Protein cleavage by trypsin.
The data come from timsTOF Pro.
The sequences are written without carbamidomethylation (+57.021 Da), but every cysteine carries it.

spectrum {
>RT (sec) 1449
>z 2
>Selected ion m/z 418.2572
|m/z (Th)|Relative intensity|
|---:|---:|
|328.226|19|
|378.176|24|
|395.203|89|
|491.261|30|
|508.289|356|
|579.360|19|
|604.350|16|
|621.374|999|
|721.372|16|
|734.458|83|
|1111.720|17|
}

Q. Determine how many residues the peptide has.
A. 7 residues.

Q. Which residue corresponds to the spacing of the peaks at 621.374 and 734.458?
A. A residue mass of 113.084, that of leucine or isoleucine (L/I), matches the observed gap of 113.084.

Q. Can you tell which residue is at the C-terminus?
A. Arginine, written R.

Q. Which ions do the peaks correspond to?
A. 395.203 is y3, 508.289 is y4, 621.374 is y5, 734.458 is y6, 328.226 is b3, 378.176 is y3-NH3, 491.261 is y4-NH3, 604.350 is y5-NH3

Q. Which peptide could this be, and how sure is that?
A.
1. TLLLGYR - 99%

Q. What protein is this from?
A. Guanylate cyclase domain-containing protein (L916_03424, W2JJX5), residues 845 to 851; the same sequence is also encoded elsewhere (other genes: 3).

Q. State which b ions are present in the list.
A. b3.

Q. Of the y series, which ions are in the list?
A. y3, y4, y5 and y6.